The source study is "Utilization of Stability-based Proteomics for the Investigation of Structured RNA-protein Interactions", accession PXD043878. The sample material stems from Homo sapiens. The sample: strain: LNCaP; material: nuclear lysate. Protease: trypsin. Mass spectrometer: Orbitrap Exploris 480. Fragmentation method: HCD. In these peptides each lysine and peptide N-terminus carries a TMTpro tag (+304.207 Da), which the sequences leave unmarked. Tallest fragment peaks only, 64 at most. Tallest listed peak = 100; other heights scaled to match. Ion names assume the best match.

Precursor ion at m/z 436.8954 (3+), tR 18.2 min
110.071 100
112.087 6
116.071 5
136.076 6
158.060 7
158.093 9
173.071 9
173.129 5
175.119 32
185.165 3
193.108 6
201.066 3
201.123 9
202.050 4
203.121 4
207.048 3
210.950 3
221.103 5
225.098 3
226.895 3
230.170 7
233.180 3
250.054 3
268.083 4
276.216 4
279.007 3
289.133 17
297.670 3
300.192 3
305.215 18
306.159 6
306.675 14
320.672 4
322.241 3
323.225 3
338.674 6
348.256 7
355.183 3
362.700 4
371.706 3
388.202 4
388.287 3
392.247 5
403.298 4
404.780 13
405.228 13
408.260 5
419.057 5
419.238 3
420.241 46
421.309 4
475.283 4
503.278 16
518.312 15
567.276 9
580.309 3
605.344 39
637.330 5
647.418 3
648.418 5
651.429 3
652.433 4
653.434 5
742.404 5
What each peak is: 110.071 is imm(H), 112.087 is imm(R-NH3), 158.093 is y_1-NH3+, 173.129 is int. SL-CO, 175.119 is y_1+, 201.123 is int. SL, 225.098 is int. HS, 289.133 is y_2-NH3+, 300.192 is int. SLV, 305.215 is whole tag, 306.159 is y_2+, 362.700 is y_6-H2O++, 371.706 is y_6++, 388.202 is y_3-NH3+, 392.247 is a_1+, 405.228 is y_3+, 420.241 is b_1+, 503.278 is b_2-CH4SO+, 518.312 is y_4+, 567.276 is b_2+, 605.344 is y_5+, 742.404 is y_6+
Suggested sequence: DM[Oxidation]HSLVMR
Confidence: 0.99
Modified residues: oxidation on M2
Monoisotopic mass: 1307.6651 Da
Error: -0.5 ppm
Cleavages seen: 7 of 7
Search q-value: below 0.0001
From protein: SPRY domain-containing protein 7 (SPRYD7, Q5W111)
Measured neutral mass: 1307.664 Da